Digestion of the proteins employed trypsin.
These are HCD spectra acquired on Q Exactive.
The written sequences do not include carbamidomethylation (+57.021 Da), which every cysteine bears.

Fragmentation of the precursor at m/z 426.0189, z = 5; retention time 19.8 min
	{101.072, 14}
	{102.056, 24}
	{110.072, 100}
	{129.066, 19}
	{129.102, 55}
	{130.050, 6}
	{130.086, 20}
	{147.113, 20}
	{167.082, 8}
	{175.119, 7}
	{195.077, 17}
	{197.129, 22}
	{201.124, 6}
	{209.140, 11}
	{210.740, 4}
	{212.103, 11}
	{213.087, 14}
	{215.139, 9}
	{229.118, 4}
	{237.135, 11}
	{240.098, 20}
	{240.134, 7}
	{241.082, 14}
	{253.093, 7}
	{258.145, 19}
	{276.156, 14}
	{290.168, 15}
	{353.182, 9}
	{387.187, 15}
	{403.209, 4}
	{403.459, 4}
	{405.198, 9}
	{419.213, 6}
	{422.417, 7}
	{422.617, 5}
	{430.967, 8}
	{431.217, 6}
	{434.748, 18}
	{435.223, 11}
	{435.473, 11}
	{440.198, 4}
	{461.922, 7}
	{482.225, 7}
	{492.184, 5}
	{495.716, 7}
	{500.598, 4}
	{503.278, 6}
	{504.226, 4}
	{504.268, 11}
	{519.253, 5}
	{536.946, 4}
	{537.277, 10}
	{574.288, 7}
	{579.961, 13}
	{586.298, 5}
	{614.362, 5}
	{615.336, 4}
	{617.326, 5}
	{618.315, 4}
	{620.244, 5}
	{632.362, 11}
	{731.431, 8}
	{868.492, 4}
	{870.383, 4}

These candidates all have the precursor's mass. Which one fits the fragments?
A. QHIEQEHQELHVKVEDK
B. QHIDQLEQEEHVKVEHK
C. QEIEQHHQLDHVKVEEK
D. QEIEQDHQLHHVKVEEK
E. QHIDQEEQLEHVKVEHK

The answer is D. How many b and y ions match? 1 for A, 2 for B, 9 for C, 11 for D and 2 for E.

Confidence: 0.99
Assigned peaks: 101.072 a1, 102.056 E immonium, 110.072 H immonium, 129.102 y1-H2O, 130.086 y1-NH3, 147.113 y1, 201.124 VE-CO internal, 209.140 HV-CO internal, 229.118 VE internal, 237.135 HV internal, 240.098 b2-H2O, 241.082 b2-NH3, 253.093 DH internal, 258.145 y2-H2O, 276.156 y2, 290.168 y7+++, 353.182 b3-H2O, 387.187 y3-H2O, 405.198 y3, 422.417 p-H2O^5, 422.617 p-NH3^5, 434.748 y7++, 461.922 y11+++, 482.225 b4-H2O, 495.716 b8-H2O++, 503.278 y8++, 504.268 y4, 615.336 y5-NH3, 632.362 y5, 731.431 y6, 868.492 y7